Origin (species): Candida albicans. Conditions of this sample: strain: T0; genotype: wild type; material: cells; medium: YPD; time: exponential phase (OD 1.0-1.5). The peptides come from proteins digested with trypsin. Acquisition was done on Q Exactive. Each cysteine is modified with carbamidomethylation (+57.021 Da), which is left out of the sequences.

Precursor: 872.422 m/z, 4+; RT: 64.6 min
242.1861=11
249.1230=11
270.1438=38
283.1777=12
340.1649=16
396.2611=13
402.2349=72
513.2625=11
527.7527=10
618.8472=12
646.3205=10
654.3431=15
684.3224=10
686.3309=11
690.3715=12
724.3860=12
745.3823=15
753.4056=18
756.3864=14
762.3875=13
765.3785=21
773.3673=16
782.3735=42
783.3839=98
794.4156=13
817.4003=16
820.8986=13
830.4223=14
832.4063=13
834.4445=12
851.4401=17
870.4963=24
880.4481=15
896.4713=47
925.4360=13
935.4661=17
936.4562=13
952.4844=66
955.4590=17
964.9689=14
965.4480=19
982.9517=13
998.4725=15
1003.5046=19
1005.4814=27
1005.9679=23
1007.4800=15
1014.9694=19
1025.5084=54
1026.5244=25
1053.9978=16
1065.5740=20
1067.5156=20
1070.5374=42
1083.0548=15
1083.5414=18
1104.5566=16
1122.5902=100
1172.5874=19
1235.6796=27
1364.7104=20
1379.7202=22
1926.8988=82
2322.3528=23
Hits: {"TSVPGKLEEEIEFTGNDEM[Oxidation]ELGLGIHNEPGTK": "90%"}
Formula: C149H236N38O56S | Matched intensity: 46% | Cleavages seen: 11 of 31 | Observed mass: 3485.659 Da
Assignments:
402.2349,y4
782.3735,y7
952.4844,y9
1065.5740,y10
1122.5902,y11
1235.6796,y12
1364.7104,y13
756.3864,y14^2
820.8986,y15^2
1926.8988,y18
1070.5374,b10
513.2625,y5-H2O
935.4661,y9-NH3
724.3860,y14-CH4SO^2
1005.4814,y19-H2O^2
1005.9679,y19-NH3^2
270.1438,b3-H2O
242.1861,internal KL
249.1230,internal FT
283.1777,internal PGK
396.2611,internal PGKL
654.3431,internal PGKLEE